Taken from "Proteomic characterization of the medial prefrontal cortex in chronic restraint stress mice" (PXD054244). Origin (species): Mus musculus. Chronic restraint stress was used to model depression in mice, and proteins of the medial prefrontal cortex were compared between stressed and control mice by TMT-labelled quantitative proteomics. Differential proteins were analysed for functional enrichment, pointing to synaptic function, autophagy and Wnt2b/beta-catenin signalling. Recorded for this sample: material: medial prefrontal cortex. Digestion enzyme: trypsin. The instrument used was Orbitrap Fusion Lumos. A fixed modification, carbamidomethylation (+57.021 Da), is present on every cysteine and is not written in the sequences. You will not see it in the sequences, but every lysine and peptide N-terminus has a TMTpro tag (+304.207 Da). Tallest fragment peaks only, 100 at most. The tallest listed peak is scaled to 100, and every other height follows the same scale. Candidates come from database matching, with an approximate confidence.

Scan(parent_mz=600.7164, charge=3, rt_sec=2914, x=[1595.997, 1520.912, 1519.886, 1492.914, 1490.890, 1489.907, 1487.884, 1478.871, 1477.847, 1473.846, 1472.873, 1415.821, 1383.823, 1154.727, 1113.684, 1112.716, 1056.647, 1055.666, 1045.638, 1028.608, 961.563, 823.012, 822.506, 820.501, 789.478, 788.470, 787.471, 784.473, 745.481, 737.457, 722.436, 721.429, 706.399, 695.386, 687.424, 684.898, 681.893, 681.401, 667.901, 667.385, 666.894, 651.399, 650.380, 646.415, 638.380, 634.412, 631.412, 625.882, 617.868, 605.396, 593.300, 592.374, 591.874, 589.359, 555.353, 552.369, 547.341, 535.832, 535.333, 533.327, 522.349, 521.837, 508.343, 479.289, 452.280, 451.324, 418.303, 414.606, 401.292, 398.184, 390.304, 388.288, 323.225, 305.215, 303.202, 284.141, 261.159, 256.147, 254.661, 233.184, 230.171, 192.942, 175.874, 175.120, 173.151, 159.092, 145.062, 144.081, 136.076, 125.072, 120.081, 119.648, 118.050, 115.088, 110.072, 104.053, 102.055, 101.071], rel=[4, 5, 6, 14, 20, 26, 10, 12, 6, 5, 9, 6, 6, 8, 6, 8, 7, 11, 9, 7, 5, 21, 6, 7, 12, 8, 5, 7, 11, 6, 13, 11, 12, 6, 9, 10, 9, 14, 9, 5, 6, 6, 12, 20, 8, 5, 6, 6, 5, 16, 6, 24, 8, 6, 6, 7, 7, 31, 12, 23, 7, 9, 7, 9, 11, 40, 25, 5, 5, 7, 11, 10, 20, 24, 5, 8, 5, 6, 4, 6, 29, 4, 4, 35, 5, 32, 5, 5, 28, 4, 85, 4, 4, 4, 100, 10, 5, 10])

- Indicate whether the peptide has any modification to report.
  The answer is no.

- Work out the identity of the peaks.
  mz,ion
175.120,y1 +R
1055.666,y6
1154.727,y7 +V
634.412,y8++ +L
418.303,b1 +L
533.327,b2 +D
646.415,b3 +L
745.481,b4 +V
390.304,a1
136.076,Imm-Y
305.215,cleaved tag

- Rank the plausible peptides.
  LDLVYTALKR, 0.95